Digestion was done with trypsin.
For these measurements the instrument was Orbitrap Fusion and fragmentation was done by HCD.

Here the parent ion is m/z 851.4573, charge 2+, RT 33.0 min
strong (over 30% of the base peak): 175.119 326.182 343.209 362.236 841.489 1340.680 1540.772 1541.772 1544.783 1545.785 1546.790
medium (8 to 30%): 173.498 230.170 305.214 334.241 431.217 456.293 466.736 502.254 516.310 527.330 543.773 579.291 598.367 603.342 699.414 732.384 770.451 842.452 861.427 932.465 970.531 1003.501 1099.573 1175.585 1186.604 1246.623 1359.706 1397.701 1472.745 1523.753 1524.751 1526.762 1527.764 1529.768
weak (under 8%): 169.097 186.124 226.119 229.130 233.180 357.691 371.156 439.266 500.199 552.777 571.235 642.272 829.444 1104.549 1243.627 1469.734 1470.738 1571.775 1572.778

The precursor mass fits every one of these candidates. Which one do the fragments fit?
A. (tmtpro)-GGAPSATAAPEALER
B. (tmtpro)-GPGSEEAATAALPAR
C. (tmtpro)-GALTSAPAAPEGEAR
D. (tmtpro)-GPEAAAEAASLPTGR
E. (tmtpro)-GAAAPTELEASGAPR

Answer: B, (tmtpro)-GPGSEEAATAALPAR. Matched b and y fragment ions: 3 for A, 24 for B, 3 for C, 4 for D and 5 for E.

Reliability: high, 99%
Assigned peaks: {"169.10": "internal-PA", "175.12": "y1", "229.13": "y2-17", "305.21": "cleaved tag", "326.18": "y3-17", "334.24": "a1", "343.21": "y3", "362.24": "b1", "371.16": "internal-PGSE", "439.27": "y4-17", "456.29": "y4", "500.20": "internal-PGSEE", "516.31": "b3", "527.33": "y5", "571.24": "internal-PGSEEA", "598.37": "y6", "603.34": "b4", "699.41": "y7", "732.38": "b5", "770.45": "y8", "841.49": "y9", "842.45": "parent-18^2+", "861.43": "b6", "932.47": "b7", "970.53": "y10", "1003.50": "b8", "1099.57": "y11", "1104.55": "b9", "1175.59": "b10", "1186.60": "y12", "1243.63": "y13", "1246.62": "b11", "1340.68": "y14", "1359.71": "b12"}